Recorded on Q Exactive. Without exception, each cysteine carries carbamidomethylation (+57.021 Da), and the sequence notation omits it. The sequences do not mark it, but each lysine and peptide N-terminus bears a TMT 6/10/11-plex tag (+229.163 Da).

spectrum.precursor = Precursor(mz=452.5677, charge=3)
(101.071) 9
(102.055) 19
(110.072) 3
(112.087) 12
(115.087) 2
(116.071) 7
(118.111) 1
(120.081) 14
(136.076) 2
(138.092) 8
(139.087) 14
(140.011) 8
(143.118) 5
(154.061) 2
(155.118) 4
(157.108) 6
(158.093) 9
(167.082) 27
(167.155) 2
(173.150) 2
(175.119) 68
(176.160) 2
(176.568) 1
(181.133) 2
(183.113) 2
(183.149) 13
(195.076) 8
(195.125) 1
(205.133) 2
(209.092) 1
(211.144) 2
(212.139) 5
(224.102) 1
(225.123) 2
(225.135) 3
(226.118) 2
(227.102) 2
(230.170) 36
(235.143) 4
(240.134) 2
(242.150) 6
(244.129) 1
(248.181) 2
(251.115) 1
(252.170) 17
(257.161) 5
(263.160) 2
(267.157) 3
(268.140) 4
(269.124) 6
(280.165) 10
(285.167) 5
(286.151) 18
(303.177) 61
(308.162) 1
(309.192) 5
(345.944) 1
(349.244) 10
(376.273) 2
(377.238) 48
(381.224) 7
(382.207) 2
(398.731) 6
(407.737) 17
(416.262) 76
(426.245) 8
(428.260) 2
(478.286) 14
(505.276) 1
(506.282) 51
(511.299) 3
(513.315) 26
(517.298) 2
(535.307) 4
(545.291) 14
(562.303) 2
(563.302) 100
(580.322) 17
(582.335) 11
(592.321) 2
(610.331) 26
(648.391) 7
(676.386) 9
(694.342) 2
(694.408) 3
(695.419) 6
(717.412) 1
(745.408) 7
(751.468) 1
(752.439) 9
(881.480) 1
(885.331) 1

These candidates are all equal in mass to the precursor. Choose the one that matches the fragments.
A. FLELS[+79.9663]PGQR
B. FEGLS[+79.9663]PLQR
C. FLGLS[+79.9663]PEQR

Final answer: B, FEGLS[+79.9663]PLQR. Count of matched b and y ions: 3 for A, 9 for B and 3 for C.

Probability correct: 99%
Fragment ions: 175.119 y1; 303.177 y2; 416.262 y3; 513.315 y4; 257.161 y4++; 377.238 b1; 506.282 b2; 563.302 b3; 676.386 b4; 157.108 y1-H2O; 158.093 y1-NH3; 285.167 y2-H2O; 286.151 y2-NH3; 582.335 y5-H3PO4; 695.419 y6-H3PO4; 752.439 y7-H3PO4; 881.480 y8-H3PO4; 545.291 b3-H2O; 745.408 b5-H3PO4; 349.244 a1; 478.286 a2; 535.307 a3; 648.391 a4; 183.149 int(PL-CO); 211.144 int(PL); 242.150 int(LQ); 101.071 Q immonium; 102.055 E immonium; 112.087 R-NH3 immonium; 120.081 F immonium; 230.170 intact tag